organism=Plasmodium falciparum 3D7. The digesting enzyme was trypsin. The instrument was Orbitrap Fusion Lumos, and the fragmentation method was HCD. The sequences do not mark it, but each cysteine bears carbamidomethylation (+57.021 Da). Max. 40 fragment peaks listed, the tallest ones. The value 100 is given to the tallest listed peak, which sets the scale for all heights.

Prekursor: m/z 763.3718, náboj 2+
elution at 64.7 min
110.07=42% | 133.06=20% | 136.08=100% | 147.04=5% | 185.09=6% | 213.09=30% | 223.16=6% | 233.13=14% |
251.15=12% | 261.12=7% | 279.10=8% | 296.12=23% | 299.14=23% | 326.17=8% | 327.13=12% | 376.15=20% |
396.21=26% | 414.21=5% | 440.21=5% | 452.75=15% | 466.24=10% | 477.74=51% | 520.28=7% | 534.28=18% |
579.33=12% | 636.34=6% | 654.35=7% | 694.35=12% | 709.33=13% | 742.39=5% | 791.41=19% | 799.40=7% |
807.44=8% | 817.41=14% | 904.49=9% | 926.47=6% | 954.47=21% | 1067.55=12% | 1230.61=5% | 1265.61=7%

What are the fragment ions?
133.06: y1; 296.12: y2; 709.33: y5; 1265.61: y10; 261.12: b2; 376.15: b3; 817.41: b7; 954.47: b8; 477.74: b8++; 1067.55: b9; 534.28: b9++; 1230.61: b10; 279.10: y2-NH3; 799.40: b7-H2O; 233.13: a2; 926.47: a8; 185.09: int PD-CO; 213.09: int PD; 223.16: int IH-CO; 251.15: int IH; 299.14: int YY-CO; 326.17: int PDI; 327.13: int YY; 414.21: int HIY; 440.21: int IYY; 466.24: int NTIH; 654.35: int PDINTI; 110.07: imm H; 136.08: imm Y

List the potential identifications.
YPDINTIHIYYN
Confidence: 0.95
Lower-ranked matches: n/a

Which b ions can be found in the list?
b2, b3, b7, b8, b9 and b10.